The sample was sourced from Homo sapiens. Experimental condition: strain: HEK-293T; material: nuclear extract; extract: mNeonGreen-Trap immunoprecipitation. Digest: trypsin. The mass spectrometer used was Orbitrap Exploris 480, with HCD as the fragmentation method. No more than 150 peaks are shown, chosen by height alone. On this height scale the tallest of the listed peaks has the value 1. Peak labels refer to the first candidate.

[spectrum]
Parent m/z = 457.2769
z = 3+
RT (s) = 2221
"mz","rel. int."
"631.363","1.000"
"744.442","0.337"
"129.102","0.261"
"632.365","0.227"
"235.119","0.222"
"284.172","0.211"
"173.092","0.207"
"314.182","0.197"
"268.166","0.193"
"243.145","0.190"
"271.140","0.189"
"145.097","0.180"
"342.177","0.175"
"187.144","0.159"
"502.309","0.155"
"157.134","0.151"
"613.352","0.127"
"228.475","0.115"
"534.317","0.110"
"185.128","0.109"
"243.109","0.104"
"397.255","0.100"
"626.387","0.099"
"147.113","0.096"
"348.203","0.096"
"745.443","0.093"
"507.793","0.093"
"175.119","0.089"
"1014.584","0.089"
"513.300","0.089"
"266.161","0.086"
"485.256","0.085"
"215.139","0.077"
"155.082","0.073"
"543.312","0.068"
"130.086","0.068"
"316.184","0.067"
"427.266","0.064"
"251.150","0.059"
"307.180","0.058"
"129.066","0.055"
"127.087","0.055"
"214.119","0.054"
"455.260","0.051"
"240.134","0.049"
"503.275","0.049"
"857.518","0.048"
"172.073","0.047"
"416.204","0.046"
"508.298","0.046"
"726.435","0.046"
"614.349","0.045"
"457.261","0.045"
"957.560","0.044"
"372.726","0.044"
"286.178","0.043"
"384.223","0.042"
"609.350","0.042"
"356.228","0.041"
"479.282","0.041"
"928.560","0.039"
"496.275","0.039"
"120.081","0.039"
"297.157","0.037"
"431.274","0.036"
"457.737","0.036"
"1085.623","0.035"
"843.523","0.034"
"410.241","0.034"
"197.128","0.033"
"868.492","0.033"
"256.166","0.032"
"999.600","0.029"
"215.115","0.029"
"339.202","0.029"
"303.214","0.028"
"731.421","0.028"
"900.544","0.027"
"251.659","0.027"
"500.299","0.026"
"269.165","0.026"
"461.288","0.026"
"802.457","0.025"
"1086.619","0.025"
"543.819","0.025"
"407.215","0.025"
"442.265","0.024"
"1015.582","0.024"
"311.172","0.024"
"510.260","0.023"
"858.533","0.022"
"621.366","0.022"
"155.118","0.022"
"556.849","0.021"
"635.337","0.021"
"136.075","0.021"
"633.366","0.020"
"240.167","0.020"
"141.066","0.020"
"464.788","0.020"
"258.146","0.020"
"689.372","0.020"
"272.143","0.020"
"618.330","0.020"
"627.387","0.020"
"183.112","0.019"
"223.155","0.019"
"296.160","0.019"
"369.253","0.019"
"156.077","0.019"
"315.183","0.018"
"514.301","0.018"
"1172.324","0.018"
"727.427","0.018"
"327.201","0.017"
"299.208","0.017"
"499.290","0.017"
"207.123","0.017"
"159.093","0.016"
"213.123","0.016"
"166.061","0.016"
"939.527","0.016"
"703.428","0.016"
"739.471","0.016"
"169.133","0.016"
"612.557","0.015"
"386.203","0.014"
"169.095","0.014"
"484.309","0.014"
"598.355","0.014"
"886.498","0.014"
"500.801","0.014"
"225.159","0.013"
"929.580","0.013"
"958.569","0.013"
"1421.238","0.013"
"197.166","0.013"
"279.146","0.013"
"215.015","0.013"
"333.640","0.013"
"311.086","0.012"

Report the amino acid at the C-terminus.
Arginine, symbol R.

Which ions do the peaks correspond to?
y1 (175.12), y2 (303.21), y3 (431.27), y4 (502.31), y4 2+ (251.66), y5 (631.36), y5 2+ (316.18), y6 (744.44), y6 2+ (372.73), y7 (857.52), y8 (928.56), y8 2+ (464.79), y9 (999.60), y9 2+ (500.30), y10 2+ (556.85), y11 2+ (621.37), b2 (258.15), b4 (442.27), b5 (513.30), b6 (626.39), b7 (739.47), b10 2+ (534.32), b11 2+ (598.36), y4-NH3 2+ (243.15), y5-H2O (613.35), y5-H2O 2+ (307.18), y6-H2O (726.44), b2-H2O (240.13), b4-NH3 2+ (213.12), b5-NH3 (496.28), b6-NH3 (609.35), int LAA (256.17), int LAAL (369.25), y9 2+ isotope (500.80), b5 isotope (514.30), b6 isotope (627.39), y5 isotope (632.37), y5 2nd isotope (633.37), y6 isotope (745.44)

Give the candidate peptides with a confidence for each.
KELAALLEAQKR, secure

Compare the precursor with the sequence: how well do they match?
The deviation from the calculated m/z of 457.2769 is 0.0 ppm.

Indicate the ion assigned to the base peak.
Identity of m/z 631.363: y5 - the last 5 residues (EAQKR), charge 1+.

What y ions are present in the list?
y1, y2, y3, y4, y5, y6, y7, y8, y9, y10 and y11.